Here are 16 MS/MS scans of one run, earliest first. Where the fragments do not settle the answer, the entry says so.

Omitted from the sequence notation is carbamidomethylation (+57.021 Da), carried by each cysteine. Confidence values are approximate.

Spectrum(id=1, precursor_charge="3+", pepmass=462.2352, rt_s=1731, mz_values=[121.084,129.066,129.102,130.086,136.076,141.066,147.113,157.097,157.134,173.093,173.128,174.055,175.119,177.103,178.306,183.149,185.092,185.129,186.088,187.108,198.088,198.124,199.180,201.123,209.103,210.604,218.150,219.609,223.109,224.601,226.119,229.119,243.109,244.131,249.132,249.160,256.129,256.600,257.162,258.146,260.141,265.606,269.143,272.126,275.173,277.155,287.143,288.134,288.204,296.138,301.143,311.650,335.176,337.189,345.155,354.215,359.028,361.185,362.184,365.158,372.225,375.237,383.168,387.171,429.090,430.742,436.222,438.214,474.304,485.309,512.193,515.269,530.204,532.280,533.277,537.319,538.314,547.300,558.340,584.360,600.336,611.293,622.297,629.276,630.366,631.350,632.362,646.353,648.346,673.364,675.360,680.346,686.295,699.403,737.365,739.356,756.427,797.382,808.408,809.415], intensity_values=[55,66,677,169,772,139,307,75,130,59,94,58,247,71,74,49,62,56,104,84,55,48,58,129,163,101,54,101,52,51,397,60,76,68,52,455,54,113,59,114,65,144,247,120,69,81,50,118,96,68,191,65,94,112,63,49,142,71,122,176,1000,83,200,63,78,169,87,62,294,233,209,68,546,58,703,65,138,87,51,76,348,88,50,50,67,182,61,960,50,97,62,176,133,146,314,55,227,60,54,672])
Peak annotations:
m/z 147.113: y1
m/z 438.214: y12+++
m/z 209.103: b2
m/z 296.138: b3
m/z 383.168: b4
m/z 530.204: b5
m/z 265.606: b5++
m/z 629.276: b6
m/z 686.295: b7
m/z 129.102: y1-H2O
m/z 130.086: y1-NH3
m/z 365.158: b4-H2O
m/z 512.193: b5-H2O
m/z 256.600: b5-H2O++
m/z 622.297: b7-CH4SO
Interpretation: AHSSM[Oxidation]VGVDHTVK isolated at M+1
Posterior probability: 0.45
Lower-ranked matches: something unlisted, probability 0.55

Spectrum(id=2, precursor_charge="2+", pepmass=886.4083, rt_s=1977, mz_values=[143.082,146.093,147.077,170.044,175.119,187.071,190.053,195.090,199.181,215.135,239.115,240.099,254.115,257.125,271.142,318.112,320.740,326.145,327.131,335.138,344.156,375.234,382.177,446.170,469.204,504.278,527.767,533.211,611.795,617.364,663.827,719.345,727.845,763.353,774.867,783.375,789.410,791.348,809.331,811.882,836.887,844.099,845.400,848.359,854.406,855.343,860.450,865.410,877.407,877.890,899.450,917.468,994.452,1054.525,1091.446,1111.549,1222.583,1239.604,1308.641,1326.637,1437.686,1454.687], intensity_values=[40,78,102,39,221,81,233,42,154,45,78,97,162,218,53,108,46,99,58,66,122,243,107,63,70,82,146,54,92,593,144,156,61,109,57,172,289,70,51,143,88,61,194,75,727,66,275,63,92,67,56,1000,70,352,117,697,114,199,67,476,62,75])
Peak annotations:
m/z 175.119: y1
m/z 375.234: y3
m/z 504.278: y4
m/z 617.364: y5
m/z 789.410: y7
m/z 860.450: y8
m/z 917.468: y9
m/z 1054.525: y10
m/z 527.767: y10++
m/z 855.343: b7
m/z 899.450: y9-H2O
m/z 811.882: y15-H2O++
m/z 877.407: prec-H2O++
m/z 877.890: prec-NH3++
Interpretation: MQQN[Deamidated]QSHGAGDIESLR
Posterior probability: 0.45
Lower-ranked matches: MQ[Deamidated]QNQSHGAGDIESLR, probability 0.20; MQQNQ[Deamidated]SHGAGDIESLR, probability 0.15; MQQ[Deamidated]NQSHGAGDIESLR, probability 0.10

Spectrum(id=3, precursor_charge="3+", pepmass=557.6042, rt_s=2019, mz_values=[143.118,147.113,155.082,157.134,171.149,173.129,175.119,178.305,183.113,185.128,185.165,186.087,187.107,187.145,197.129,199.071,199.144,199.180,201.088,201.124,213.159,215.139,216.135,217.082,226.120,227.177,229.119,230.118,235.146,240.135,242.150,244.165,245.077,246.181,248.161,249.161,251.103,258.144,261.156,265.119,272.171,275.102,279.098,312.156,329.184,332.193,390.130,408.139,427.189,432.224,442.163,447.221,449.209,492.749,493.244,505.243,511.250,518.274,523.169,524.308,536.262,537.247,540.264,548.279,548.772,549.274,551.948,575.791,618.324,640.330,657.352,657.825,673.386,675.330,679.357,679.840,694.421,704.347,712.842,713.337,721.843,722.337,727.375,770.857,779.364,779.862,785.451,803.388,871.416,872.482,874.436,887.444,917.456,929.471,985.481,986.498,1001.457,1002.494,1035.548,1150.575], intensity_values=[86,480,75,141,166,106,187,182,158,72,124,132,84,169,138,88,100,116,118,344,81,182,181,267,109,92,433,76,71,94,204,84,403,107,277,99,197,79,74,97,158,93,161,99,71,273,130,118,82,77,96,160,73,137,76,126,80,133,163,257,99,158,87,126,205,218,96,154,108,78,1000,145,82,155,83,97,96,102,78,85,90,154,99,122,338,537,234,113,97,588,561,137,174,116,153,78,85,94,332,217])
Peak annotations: -
Interpretation: not identified

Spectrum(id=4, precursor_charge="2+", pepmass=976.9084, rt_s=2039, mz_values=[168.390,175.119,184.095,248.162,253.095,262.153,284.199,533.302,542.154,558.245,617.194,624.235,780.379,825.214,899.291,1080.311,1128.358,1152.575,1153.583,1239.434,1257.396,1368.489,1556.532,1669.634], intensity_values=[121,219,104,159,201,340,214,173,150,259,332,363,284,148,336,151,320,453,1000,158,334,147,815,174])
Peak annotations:
m/z 175.119: y1
m/z 262.153: y2
m/z 624.235: y5
m/z 899.291: y7
m/z 1128.358: y9
m/z 1556.532: y13
m/z 1669.634: y14
m/z 284.199: b3
Interpretation: IGILGNEQNDCDSCDSR
Posterior probability: 0.85
Lower-ranked matches: something unlisted, probability 0.15
Bonds covered: 7 of 16

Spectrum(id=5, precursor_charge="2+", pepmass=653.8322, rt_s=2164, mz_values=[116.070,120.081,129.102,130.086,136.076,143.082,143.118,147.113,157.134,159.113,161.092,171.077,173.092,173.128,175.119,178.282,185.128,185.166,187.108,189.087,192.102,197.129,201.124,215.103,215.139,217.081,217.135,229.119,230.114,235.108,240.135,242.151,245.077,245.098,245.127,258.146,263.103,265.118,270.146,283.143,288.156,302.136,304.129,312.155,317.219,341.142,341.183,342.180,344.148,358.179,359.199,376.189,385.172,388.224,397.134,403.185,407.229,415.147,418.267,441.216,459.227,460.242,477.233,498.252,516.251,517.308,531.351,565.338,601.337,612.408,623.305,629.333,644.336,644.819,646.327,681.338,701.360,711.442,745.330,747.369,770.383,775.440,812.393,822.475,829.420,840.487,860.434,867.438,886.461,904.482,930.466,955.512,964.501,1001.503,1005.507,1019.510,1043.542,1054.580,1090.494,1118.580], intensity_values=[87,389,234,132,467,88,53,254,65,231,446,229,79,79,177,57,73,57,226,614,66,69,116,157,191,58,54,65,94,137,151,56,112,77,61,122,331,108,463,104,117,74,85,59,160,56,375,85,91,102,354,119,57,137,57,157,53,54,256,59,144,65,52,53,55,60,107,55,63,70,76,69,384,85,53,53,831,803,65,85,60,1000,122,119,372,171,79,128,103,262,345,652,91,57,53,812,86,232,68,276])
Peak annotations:
m/z 147.113: y1
m/z 317.219: y3
m/z 418.267: y4
m/z 531.351: y5
m/z 775.440: y7
m/z 388.224: y7++
m/z 904.482: y8
m/z 1019.510: y9
m/z 1118.580: y10
m/z 189.087: b2
m/z 288.156: b3
m/z 403.185: b4
m/z 129.102: y1-H2O
m/z 130.086: y1-NH3
m/z 711.442: y7-CH4SO
m/z 840.487: y8-CH4SO
m/z 955.512: y9-CH4SO
m/z 1001.503: y9-H2O
m/z 1054.580: y10-CH4SO
m/z 171.077: b2-H2O
m/z 270.146: b3-H2O
m/z 385.172: b4-H2O
m/z 161.092: a2
m/z 302.136: int. SVN[Deamidated]
m/z 344.148: int. VN[Deamidated]E
m/z 358.179: int. PM[Oxidation]L
m/z 459.227: int. PM[Oxidation]LT
m/z 516.251: int. PM[Oxidation]LTG
m/z 629.333: int. PM[Oxidation]LTGI
Interpretation: TSVN[Deamidated]EPM[Oxidation]LTGIK
Posterior probability: 0.99
Bonds covered: 8 of 11

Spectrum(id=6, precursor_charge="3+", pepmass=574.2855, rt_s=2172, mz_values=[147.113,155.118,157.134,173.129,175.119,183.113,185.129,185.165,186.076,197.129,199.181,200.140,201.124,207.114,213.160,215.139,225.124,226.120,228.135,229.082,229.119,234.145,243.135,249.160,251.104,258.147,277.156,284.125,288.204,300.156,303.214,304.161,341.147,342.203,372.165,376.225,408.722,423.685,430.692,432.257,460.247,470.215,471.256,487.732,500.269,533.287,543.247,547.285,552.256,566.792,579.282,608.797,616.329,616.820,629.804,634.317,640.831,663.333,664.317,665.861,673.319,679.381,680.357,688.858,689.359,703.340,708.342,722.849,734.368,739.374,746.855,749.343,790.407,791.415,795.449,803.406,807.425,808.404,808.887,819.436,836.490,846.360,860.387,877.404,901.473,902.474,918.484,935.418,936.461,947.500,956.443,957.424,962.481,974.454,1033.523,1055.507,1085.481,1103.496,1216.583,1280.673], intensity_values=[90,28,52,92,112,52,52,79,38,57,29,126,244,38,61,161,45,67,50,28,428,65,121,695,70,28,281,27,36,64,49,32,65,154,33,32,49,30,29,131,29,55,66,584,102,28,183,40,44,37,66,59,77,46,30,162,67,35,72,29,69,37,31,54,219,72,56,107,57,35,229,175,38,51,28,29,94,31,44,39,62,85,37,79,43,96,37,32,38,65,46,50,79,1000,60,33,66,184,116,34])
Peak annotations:
m/z 175.119: y1
m/z 288.204: y2
m/z 408.722: y6++
m/z 579.282: y9++
m/z 629.804: y10++
m/z 703.340: y11++
m/z 746.855: y12++
m/z 803.406: y13++
m/z 228.135: b2
m/z 200.140: a2
Interpretation: NLSFTPEDREENIR isolated at M+1
Posterior probability: 0.90
Bonds covered: 8 of 13

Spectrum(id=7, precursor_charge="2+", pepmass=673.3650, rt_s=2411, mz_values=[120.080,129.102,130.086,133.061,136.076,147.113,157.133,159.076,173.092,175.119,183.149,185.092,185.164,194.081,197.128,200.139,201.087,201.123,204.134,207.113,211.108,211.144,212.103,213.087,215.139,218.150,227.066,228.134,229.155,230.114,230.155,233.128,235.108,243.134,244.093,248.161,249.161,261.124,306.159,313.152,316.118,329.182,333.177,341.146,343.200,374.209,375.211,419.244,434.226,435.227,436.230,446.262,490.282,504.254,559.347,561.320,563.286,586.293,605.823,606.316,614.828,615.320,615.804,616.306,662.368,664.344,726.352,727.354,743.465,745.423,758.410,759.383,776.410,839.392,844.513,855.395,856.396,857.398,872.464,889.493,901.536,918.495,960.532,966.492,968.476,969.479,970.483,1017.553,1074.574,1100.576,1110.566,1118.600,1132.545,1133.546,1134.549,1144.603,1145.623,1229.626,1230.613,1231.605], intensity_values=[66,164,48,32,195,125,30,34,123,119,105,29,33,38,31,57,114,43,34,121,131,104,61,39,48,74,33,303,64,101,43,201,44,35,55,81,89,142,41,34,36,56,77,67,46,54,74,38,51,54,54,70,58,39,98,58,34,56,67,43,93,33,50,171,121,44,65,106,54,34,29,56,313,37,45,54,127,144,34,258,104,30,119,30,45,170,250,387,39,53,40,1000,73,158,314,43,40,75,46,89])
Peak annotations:
m/z 147.113: y1
m/z 218.150: y2
m/z 333.177: y3
m/z 446.262: y4
m/z 559.347: y5
m/z 743.465: y7
m/z 901.536: y9
m/z 201.087: b2
m/z 316.118: b3
m/z 129.102: y1-H2O
m/z 130.086: y1-NH3
m/z 200.139: y2-H2O
m/z 201.123: y2-NH3
m/z 173.092: a2
m/z 664.344: prec-NH3++
Interpretation: AEDQASAILLDAK isolated at M+1
Posterior probability: 0.90
Bonds covered: 9 of 12

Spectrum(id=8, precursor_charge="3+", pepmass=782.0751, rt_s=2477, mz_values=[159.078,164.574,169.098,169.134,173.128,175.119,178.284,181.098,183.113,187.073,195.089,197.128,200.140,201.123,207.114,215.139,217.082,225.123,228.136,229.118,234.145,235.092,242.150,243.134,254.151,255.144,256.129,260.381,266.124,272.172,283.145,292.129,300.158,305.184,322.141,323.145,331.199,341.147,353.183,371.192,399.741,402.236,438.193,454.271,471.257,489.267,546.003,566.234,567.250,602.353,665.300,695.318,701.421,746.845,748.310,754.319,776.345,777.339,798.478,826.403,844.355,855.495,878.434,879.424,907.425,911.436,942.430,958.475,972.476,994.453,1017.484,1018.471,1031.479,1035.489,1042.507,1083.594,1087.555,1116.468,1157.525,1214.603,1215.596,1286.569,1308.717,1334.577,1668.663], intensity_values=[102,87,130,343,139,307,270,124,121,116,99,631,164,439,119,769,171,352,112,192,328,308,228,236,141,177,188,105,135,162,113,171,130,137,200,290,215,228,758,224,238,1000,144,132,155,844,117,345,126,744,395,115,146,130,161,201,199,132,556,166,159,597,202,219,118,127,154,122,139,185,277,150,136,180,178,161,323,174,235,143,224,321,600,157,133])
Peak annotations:
m/z 234.145: y2
m/z 305.184: y3
m/z 402.236: y4
m/z 489.267: y5
m/z 602.353: y6
m/z 701.421: y7
m/z 798.478: y8
m/z 399.741: y8++
m/z 855.495: y9
m/z 1308.717: y14
m/z 243.134: b2
m/z 371.192: b3
m/z 907.425: b8
m/z 1035.489: b9
m/z 471.257: y5-H2O
m/z 225.123: b2-H2O
m/z 353.183: b3-H2O
m/z 1017.484: b9-H2O
m/z 1018.471: b9-NH3
m/z 215.139: a2
m/z 159.078: int. AS
m/z 169.098: int. PA
m/z 169.134: int. PV-CO
m/z 173.128: int. IS-CO
m/z 183.113: int. IS-H2O
m/z 187.073: int. EG
m/z 195.089: int. GH
m/z 197.128: int. PV
m/z 200.140: int. QV-CO
m/z 201.123: int. IS
m/z 228.136: int. QV
m/z 229.118: int. DL
m/z 242.150: int. LQ
m/z 254.151: int. GPV
m/z 256.129: int. SPA
m/z 266.124: int. HQ
m/z 300.158: int. ADL
m/z 323.145: int. GHQ
m/z 341.147: int. PGAD
Interpretation: Q[Deamidated]LQVNEGHQPGADLGPVISPASK isolated at M+1
Posterior probability: 0.85
Lower-ranked matches: QLQ[Deamidated]VNEGHQPGADLGPVISPASK isolated at M+1, probability 0.05
Bonds covered: 12 of 22

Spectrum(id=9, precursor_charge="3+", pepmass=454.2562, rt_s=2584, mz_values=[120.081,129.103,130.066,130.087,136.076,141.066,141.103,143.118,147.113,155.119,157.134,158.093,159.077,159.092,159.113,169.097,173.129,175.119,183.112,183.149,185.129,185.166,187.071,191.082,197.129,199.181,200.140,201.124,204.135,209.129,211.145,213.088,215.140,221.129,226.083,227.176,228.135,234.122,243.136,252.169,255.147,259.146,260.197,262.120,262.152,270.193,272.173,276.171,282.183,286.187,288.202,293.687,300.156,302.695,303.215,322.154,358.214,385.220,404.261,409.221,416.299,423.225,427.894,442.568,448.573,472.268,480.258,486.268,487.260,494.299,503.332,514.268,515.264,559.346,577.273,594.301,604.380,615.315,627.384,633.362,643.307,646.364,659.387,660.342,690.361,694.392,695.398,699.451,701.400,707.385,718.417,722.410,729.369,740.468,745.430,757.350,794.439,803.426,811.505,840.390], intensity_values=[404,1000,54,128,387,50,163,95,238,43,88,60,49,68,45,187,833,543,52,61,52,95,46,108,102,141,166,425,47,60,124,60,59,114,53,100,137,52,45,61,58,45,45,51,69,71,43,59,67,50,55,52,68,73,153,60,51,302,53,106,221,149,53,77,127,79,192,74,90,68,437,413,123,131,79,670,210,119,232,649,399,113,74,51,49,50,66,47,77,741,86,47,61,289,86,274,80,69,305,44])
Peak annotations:
m/z 175.119: y1
m/z 303.215: y2
m/z 416.299: y3
m/z 503.332: y4
m/z 252.169: y4++
m/z 270.193: b2
m/z 385.220: b3
m/z 514.268: b4
m/z 643.307: b5
m/z 322.154: b5++
m/z 757.350: b6
m/z 158.093: y1-NH3
m/z 286.187: y2-NH3
m/z 200.140: y3-NH3++
m/z 486.268: a4
m/z 615.315: a5
Interpretation: RLDEENVSLKR isolated at M+2
Posterior probability: 0.99
Bonds covered: 9 of 10

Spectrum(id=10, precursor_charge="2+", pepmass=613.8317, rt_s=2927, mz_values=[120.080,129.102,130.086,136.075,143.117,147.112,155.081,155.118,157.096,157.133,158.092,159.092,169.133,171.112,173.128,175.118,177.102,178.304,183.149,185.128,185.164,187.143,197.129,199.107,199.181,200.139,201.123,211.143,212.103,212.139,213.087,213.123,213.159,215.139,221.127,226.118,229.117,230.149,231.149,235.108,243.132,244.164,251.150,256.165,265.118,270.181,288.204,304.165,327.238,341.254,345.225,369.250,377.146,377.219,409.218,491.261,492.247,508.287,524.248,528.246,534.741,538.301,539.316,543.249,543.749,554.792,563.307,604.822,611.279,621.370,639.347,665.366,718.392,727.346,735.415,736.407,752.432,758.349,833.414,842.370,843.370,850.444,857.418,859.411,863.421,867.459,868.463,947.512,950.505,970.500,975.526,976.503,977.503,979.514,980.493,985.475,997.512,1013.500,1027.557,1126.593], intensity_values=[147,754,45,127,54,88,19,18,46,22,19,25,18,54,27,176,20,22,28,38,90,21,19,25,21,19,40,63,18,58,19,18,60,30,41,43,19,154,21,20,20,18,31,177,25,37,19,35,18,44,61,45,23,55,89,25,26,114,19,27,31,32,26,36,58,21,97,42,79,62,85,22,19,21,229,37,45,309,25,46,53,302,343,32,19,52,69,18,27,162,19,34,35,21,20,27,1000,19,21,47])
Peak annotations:
m/z 175.118: y1
m/z 409.218: y3
m/z 524.248: y4
m/z 857.418: y7
m/z 970.500: y8
m/z 1126.593: y10
m/z 157.096: b2
m/z 256.165: b3
m/z 369.250: b4
m/z 980.493: b9
m/z 158.092: y1-NH3
m/z 554.792: y10-H2O++
m/z 129.102: a2
m/z 341.254: a4
m/z 604.822: prec-NH3++
m/z 270.181: int. GVI
m/z 136.075: immonium Y
Interpretation: VGVILYGDYAR isolated at M+1
Posterior probability: 0.90
Bonds covered: 8 of 10

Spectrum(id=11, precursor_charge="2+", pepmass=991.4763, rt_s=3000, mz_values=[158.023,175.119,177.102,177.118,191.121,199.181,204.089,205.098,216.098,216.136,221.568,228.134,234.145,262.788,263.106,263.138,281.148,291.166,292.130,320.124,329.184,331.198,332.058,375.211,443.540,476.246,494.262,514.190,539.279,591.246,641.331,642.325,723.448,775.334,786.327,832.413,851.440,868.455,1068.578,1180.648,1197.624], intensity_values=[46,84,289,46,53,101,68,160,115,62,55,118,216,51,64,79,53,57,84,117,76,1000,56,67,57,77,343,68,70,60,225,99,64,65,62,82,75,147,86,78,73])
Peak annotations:
m/z 234.145: y2
m/z 331.198: y3
m/z 494.262: y4
m/z 641.331: y5
m/z 868.455: y7
m/z 1068.578: y9
m/z 205.098: b2
m/z 320.124: b3
m/z 216.136: y2-H2O
m/z 851.440: y7-NH3
m/z 177.102: a2
m/z 292.130: a3
m/z 216.098: int. SQ
m/z 228.134: int. VQ
m/z 329.184: int. QTV
Interpretation: GFDSSQYQTVQVFYPSK isolated at M+1
Posterior probability: 0.95
Bonds covered: 8 of 16

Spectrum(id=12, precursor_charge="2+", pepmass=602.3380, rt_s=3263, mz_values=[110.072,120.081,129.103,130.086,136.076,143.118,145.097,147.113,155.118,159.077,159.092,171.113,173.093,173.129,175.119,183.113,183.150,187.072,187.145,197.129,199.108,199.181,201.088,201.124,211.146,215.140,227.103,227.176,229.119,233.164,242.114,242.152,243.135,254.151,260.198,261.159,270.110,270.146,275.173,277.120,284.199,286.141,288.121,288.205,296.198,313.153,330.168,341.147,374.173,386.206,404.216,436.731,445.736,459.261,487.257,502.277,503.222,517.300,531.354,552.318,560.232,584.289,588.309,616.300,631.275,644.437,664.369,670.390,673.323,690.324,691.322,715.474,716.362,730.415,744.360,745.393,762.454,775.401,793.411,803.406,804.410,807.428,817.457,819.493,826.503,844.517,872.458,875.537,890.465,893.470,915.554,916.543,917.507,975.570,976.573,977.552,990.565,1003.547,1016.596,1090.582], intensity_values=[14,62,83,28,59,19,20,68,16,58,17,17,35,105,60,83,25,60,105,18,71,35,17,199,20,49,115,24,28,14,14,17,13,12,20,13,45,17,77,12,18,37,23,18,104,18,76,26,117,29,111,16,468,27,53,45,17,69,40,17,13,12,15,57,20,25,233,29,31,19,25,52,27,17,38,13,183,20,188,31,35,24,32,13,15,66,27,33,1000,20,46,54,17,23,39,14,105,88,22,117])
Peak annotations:
m/z 147.113: y1
m/z 260.198: y2
m/z 531.354: y5
m/z 644.437: y6
m/z 715.474: y7
m/z 844.517: y8
m/z 915.554: y9
m/z 1016.596: y10
m/z 187.072: b2
m/z 288.121: b3
m/z 129.103: y1-H2O
m/z 130.086: y1-NH3
m/z 826.503: y8-H2O
m/z 270.110: b3-H2O
m/z 341.147: b4-H2O
m/z 159.077: a2
Interpretation: DATAEALGTLLK isolated at M+1
Posterior probability: 0.90
Bonds covered: 8 of 11

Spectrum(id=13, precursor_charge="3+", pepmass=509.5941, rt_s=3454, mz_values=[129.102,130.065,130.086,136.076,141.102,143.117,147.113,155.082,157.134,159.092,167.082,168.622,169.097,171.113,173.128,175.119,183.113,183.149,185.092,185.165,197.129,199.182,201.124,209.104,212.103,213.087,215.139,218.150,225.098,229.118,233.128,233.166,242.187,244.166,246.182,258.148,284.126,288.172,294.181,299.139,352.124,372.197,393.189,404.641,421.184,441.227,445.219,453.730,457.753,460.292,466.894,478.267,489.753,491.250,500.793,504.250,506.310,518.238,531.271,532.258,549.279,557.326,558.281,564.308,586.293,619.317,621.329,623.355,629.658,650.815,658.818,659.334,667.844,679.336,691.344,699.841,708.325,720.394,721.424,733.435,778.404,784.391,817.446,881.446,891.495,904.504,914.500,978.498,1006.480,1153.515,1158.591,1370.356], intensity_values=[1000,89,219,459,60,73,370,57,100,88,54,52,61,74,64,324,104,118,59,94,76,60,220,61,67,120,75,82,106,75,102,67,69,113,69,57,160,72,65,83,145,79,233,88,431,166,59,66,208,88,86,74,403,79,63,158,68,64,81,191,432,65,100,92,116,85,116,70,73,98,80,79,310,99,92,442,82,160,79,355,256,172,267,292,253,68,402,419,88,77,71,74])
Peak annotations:
m/z 147.113: y1
m/z 621.329: y5
m/z 784.391: y6
m/z 881.446: y7
m/z 441.227: y7++
m/z 978.498: y8
m/z 489.753: y8++
m/z 558.281: y9++
m/z 699.841: y12++
m/z 466.894: y12+++
m/z 549.279: b5
m/z 372.197: b7++
m/z 453.730: b8++
m/z 504.250: b9++
m/z 129.102: y1-H2O
m/z 130.086: y1-NH3
m/z 242.187: y2-H2O
m/z 531.271: b5-H2O
m/z 532.258: b5-NH3
m/z 445.219: b8-NH3++
m/z 284.126: int. PAD
m/z 421.184: int. PADH
m/z 518.238: int. PADHP
m/z 136.076: immonium Y
Interpretation: KPADHPPYTEMIK
Posterior probability: 0.75
Lower-ranked matches: something unlisted, probability 0.25

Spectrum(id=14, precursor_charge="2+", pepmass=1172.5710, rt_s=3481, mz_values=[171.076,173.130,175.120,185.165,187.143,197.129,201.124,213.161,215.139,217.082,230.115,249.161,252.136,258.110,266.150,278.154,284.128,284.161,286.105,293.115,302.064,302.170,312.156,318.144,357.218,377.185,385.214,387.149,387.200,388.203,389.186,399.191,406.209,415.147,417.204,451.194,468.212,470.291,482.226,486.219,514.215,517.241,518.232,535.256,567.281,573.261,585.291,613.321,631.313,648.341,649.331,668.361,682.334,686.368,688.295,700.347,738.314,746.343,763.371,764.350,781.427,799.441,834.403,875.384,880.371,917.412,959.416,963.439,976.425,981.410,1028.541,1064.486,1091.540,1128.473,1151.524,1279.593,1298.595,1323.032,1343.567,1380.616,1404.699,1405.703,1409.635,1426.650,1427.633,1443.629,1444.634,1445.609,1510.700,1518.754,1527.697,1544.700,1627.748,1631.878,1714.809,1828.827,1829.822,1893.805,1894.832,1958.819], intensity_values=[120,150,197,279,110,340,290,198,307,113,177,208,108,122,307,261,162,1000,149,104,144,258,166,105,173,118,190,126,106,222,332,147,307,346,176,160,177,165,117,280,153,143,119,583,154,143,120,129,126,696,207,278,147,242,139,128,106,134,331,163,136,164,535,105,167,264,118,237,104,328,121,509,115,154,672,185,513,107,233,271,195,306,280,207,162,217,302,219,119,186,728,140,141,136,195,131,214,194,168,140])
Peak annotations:
m/z 278.154: y2
m/z 406.209: y3
m/z 535.256: y4
m/z 648.341: y5
m/z 763.371: y6
m/z 834.403: y7
m/z 963.439: y8
m/z 1064.486: y9
m/z 1151.524: y10
m/z 1298.595: y11
m/z 1426.650: y12
m/z 1527.697: y13
m/z 764.350: y13++
m/z 1828.827: y16
m/z 215.139: b2
m/z 302.170: b3
m/z 1510.700: b14
m/z 388.203: y3-H2O
m/z 389.186: y3-NH3
m/z 517.241: y4-H2O
m/z 518.232: y4-NH3
m/z 631.313: y5-NH3
m/z 746.343: y6-NH3
m/z 1409.635: y12-NH3
m/z 197.129: b2-H2O
m/z 284.161: b3-H2O
m/z 613.321: b6-H2O
m/z 700.347: b7-H2O
m/z 1028.541: b10-H2O
m/z 187.143: a2
m/z 173.130: int. SL-CO
m/z 201.124: int. SL
m/z 217.082: int. TN[Deamidated]
m/z 230.115: int. TQ
m/z 258.110: int. EQ
m/z 377.185: int. TQF
m/z 486.219: int. DLEQ
m/z 1829.822: y16 iso1
Interpretation: LTSLTN[Deamidated]SVTQFSTEADLEQMK
Posterior probability: 0.98
Bonds covered: 15 of 20

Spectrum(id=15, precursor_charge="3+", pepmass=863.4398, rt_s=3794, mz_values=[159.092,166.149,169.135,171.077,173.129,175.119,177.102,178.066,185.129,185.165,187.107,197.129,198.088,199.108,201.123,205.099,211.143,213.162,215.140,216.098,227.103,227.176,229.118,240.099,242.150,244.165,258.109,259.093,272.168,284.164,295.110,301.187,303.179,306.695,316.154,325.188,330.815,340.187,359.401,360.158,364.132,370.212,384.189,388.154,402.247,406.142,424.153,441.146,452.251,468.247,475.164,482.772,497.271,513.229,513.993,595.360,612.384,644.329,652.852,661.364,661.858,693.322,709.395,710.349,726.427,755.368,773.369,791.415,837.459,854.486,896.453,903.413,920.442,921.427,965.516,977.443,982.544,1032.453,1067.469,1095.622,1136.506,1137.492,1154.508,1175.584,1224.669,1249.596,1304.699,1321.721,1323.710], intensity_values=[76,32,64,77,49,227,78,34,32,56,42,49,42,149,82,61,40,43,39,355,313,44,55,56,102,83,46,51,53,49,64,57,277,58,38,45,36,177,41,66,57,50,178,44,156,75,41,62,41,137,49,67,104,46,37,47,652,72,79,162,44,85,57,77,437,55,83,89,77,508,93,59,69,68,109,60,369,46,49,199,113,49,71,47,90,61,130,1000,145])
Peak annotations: -
Interpretation: unidentified

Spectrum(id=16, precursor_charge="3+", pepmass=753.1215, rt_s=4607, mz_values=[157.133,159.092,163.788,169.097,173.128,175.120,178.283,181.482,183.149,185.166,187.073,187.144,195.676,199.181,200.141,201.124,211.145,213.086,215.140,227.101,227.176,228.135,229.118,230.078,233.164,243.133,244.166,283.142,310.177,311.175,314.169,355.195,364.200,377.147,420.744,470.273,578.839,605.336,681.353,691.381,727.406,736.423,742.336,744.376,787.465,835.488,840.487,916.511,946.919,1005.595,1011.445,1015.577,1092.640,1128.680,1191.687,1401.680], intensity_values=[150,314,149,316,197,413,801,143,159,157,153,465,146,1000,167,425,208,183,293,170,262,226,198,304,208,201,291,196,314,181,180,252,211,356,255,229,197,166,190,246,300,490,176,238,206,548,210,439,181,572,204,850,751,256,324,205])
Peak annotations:
m/z 736.423: y6
m/z 835.488: y7
m/z 1005.595: y9
m/z 201.124: b2
m/z 200.141: y2-H2O
m/z 173.128: a2
Interpretation: LSILLEQVN[Deamidated]KLLGVPQHRAK
Posterior probability: 0.30
Lower-ranked matches: LSILLEQVNKLLGVPQHRAK isolated at M+1, probability 0.15; LSILLEQ[Deamidated]VNKLLGVPQHRAK, probability 0.10; something unlisted, probability 0.45
Either deamidation, or the instrument picked a heavier isotope.

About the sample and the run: Coral skeleton with tissue was lysed in 5% SDS by brushing and tip sonication, then reduced (DTT), alkylated (CAA) and trypsin-digested on micro S-traps; label-free bottom-up LC-MS/MS on an Orbitrap Fusion Lumos. Conditions of this sample: organism: Pseudodiploria clivosa; material: coral nubbin (tissue with skeleton). The proteins were cleaved with trypsin. Acquisition was done on Orbitrap Fusion Lumos.